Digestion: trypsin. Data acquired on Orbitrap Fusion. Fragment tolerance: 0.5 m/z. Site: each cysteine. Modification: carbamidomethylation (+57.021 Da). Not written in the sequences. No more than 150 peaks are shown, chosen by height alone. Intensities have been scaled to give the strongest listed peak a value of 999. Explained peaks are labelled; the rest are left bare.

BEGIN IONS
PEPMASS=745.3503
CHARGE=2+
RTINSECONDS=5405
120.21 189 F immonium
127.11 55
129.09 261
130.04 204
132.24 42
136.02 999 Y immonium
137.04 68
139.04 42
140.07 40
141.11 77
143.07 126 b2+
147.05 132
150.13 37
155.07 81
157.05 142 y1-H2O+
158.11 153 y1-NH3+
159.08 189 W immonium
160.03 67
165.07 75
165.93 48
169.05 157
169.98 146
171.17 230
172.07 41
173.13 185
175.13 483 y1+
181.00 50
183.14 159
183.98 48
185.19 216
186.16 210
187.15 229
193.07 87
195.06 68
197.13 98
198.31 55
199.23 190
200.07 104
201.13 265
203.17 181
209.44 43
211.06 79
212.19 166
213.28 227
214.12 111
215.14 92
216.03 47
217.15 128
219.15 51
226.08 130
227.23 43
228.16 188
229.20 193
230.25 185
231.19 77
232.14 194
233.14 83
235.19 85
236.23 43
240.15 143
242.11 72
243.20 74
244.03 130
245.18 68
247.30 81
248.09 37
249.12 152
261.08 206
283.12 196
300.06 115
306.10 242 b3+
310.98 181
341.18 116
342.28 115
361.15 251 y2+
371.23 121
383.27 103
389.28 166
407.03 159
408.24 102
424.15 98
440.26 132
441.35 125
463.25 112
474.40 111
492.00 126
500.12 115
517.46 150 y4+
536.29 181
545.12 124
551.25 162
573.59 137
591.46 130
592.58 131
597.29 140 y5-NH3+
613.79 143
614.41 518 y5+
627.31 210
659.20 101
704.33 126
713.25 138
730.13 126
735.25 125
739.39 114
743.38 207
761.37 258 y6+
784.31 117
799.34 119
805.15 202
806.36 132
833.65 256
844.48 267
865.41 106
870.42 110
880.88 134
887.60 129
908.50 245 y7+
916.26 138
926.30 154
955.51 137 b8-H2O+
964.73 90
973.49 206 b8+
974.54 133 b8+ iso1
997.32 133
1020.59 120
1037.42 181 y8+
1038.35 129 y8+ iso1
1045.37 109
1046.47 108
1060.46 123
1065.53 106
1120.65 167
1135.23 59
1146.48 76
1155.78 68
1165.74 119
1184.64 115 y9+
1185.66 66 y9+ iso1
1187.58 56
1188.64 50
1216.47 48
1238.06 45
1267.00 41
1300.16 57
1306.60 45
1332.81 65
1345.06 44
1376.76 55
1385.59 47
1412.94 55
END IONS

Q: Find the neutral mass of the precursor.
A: Taking the proton mass 1.00728 off the m/z and then multiplying by 2 gives 1488.686 Da.

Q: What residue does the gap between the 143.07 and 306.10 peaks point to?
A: Difference 163.03, in line with tyrosine (Y) (residue mass 163.06).

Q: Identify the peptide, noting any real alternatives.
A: AAYFEM(+15.99)FPGVWR
P(correct): 99%

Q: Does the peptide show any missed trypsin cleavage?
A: Zero.